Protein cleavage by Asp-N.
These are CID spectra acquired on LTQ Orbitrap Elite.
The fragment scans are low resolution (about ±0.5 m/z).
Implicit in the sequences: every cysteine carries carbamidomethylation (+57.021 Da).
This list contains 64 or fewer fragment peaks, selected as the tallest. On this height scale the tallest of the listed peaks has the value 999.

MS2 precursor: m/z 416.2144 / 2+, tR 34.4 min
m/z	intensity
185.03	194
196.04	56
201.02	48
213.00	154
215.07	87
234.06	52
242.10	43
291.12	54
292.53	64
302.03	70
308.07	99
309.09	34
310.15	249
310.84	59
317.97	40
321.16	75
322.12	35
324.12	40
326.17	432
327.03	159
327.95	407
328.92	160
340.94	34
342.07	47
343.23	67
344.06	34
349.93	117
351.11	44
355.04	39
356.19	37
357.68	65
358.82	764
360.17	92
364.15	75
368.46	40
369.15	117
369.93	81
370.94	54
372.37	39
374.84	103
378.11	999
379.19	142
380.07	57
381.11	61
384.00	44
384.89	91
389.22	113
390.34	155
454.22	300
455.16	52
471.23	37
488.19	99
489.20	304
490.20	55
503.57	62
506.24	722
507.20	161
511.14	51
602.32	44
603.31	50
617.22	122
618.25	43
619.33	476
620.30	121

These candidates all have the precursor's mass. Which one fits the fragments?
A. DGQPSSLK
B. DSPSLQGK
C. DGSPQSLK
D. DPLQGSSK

Option D, DPLQGSSK. The matched b and y ions number 1 for A, 1 for B, 1 for C and 11 for D.

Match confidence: 0.99
Peak labels: 378.11 y4, 358.82 y7^2, 506.24 y5, 619.33 y6, 326.17 b3, 454.22 b4, 310.15 y6^2, 185.03 a2, 507.20 y5 13C, 213.00 b2, 379.19 y4 13C, 620.30 y6 13C, 308.07 b3-H2O, 488.19 y5-H2O, 360.17 y4-H2O, 321.16 y3, 455.16 b4 13C, 234.06 y2, 511.14 b5, 602.32 y6-NH3